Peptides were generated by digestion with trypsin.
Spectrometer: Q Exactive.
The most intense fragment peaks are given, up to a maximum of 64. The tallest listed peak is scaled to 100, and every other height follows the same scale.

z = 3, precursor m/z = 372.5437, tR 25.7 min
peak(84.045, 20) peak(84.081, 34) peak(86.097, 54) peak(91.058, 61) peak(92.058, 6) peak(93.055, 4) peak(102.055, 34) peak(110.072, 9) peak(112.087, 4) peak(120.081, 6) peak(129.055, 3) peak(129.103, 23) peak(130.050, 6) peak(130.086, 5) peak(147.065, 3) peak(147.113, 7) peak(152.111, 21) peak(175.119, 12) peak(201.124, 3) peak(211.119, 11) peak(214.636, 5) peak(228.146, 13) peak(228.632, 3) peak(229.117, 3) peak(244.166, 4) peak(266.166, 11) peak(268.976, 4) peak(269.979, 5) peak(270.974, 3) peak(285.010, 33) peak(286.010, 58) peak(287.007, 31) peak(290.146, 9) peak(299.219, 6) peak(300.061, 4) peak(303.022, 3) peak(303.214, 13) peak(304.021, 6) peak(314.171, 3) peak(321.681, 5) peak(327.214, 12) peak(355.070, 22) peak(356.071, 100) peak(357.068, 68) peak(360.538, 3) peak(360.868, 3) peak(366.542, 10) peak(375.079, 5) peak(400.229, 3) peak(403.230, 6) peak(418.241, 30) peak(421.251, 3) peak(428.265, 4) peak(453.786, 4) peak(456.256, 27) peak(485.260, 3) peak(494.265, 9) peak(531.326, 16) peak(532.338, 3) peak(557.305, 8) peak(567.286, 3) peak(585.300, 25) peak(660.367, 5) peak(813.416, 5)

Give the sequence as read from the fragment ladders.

Precursor: m/z 372.5437; charge: 3+; neutral mass: 1114.609 Da.

We read the y series from the C-terminus, starting from water plus a proton (19.018):
y1 147.113: +128.095 = K
y2 303.214: +156.101 = R
y3 418.241: +115.027 = D
y4 531.326: +113.085 = L/I
y5 660.367: +129.041 = E
Taking the last y ion from MH+ leaves 455.25 = a gap that this step does not resolve

b series (read from the N-terminus; start 1.007, a proton):
b2 228.146: +227.139 = a gap that fits A + R, or L/I + N, or Q + V (order open)
b3 327.214: +99.068 = V
b4 456.256: +129.042 = E
b5 585.300: +129.044 = E
b7 813.416: +228.116 = a gap that fits D + L/I, or E + V (order open)
Delta mass, final b ion to full peptide (MH+ minus water): 284.19 = a gap that fits K + R (order open)

That gives (227.139 Da)VEELDRK; these steps do not settle the rest. I and L are not distinguished.

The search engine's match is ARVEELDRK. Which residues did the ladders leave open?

Gap 227.139 -> AR (227.138)
Its calculated mass is 1114.609 Da, and the precursor gives 1114.609.

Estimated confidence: 0.99
Matched peaks: 147.113 [y1], 303.214 [y2], 152.111 [y2^2], 418.241 [y3], 531.326 [y4], 266.166 [y4^2], 660.367 [y5], 228.146 [b2], 327.214 [b3], 456.256 [b4], 228.632 [b4^2], 585.300 [b5], 813.416 [b7], 485.260 [b8^2], 129.103 [y1-H2O], 130.086 [y1-NH3], 400.229 [y3-H2O], 321.681 [y5-H2O^2], 211.119 [b2-NH3], 567.286 [b5-H2O], 299.219 [a3], 428.265 [a4], 557.305 [a5], 366.542 [prec-H2O^3], 84.045 [imm E-H2O], 84.081 [imm K-NH3], 86.097 [imm L/I], 102.055 [imm E], 112.087 [imm R-NH3]